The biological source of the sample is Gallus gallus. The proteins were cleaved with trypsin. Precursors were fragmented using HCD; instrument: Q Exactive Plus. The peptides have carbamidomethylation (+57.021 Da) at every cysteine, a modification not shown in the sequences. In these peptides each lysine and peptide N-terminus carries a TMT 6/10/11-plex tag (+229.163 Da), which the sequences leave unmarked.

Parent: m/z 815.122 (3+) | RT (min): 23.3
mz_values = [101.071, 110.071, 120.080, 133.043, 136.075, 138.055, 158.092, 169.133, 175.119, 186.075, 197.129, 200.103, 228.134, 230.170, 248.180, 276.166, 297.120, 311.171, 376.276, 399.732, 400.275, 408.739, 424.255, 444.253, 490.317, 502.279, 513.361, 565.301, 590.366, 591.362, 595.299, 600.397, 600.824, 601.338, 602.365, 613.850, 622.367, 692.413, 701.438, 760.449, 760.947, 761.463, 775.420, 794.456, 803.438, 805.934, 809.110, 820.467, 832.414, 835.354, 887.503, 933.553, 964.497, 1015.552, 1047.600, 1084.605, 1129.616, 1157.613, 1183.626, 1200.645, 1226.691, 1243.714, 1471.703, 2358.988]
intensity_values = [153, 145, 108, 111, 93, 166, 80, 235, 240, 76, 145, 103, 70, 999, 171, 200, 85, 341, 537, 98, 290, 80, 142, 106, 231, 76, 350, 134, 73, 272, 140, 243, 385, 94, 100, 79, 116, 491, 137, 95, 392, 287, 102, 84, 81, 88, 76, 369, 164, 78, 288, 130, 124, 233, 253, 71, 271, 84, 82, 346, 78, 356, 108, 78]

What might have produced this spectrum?
AVLSTDAQNAPVNLQTTNK, high

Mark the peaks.
230.170: cleaved tag
376.276: y1
692.413: y4
820.467: y5
1243.714: y9
513.361: b3
1200.645: b10
311.171: int(PVN)
400.275: b2
887.503: b7
591.362: y3
1129.616: b9
1047.600: y7
600.397: b4
169.133: int(PV-CO)
1015.552: b8
490.317: y2
101.071: imm Q
197.129: int(PV)
424.255: int(PVNL)
701.438: b5
933.553: y6
622.367: y9++
200.103: int(AQ)
805.934: y13-NH3++
1183.626: b10-NH3
803.438: y5-NH3
613.850: y9-NH3++
1226.691: y9-NH3
809.110: parent-H2O+++
228.134: int(NL)